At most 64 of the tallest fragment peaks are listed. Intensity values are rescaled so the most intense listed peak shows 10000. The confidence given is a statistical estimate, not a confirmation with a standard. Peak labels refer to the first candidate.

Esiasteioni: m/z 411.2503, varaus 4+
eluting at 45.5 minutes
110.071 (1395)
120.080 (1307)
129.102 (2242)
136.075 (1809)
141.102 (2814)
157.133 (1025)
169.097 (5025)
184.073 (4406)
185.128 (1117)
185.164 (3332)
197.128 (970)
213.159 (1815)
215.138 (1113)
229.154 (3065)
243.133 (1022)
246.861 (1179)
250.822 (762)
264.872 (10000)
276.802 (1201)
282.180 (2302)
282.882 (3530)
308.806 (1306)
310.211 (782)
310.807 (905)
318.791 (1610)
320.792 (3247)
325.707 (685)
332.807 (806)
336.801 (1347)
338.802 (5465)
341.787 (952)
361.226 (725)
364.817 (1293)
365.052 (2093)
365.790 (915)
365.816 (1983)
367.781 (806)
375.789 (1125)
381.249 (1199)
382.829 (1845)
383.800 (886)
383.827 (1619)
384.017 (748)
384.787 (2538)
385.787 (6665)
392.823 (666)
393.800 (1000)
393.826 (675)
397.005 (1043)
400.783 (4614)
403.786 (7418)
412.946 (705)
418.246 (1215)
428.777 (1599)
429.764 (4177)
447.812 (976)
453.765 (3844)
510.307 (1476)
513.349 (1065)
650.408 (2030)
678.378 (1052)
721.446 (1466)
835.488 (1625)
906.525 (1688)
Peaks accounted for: 229.154 -> y2, 513.349 -> y4, 650.408 -> y5, 325.707 -> y5++, 721.446 -> y6, 361.226 -> y6++, 835.488 -> y7, 418.246 -> y7++, 906.525 -> y8, 453.765 -> y8++, 510.307 -> y9++, 213.159 -> b2, 310.211 -> b3, 381.249 -> b4, 185.164 -> a2, 282.180 -> int PAL, 110.071 -> Imm-H
First choice: IVPALEIANAHRKPL (prob. 0.99)
Modified residues: none | Elemental formula: C75H128N22O19 | Bonds covered: 10 of 14 | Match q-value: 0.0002 | Source protein: 60 kDa heat shock protein, mitochondrial (HSPD1, P10809) | Protein positions: 257-271 | Species: Homo sapiens | Observed mass: 1640.972 Da

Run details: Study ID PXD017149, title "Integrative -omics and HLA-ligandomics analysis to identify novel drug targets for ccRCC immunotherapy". Species sampled: Homo sapiens. HLA class I (W6/32) and class II (Tü39, L243) peptide complexes immunoaffinity purified from tissue; peptides analysed by reversed-phase nanoLC-MS/MS on LTQ Orbitrap, five technical replicates per sample; Proteome Discoverer search, unspecific cleavage, 5% FDR. Conditions of this sample: material: tumor tissue; clinical group: clear cell renal cell carcinoma; extract: HLA class II peptides (Tü39 and L243 immunoprecipitation). No protease was added before measurement. The instrument was LTQ Orbitrap, and the fragmentation method was HCD.